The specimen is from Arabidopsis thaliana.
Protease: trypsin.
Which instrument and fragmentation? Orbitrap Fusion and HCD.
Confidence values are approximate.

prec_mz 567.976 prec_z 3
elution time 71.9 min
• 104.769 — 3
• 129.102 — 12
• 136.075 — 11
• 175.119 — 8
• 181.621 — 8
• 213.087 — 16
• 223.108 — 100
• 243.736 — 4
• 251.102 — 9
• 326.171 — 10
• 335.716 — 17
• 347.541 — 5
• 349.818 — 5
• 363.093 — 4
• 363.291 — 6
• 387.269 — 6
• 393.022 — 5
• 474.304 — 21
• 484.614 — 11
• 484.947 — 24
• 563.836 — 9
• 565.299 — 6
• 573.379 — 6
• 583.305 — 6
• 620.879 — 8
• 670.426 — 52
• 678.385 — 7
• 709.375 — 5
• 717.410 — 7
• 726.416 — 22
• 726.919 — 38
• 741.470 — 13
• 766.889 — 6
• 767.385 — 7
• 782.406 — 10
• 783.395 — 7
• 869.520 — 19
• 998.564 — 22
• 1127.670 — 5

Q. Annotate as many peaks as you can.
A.
175.12	y1 +R
387.27	y3 +VL
474.30	y4 +S
573.38	y5 +V
670.43	y6 +P
335.72	y6++
741.47	y7 +A
869.52	y8 +Q
998.56	y9 +E
563.84	y10++ +K
726.42	y13++ +PDL
484.61	y13+++
251.10	b2 +SY
717.41	y13-H2O++
223.11	a2
213.09	internal PD
326.17	internal PDL
583.31	internal PDLKE
136.08	Y immonium
726.92	y13++ iso1

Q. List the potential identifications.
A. SYPDLKEQAPVSVLR (prob. 99%)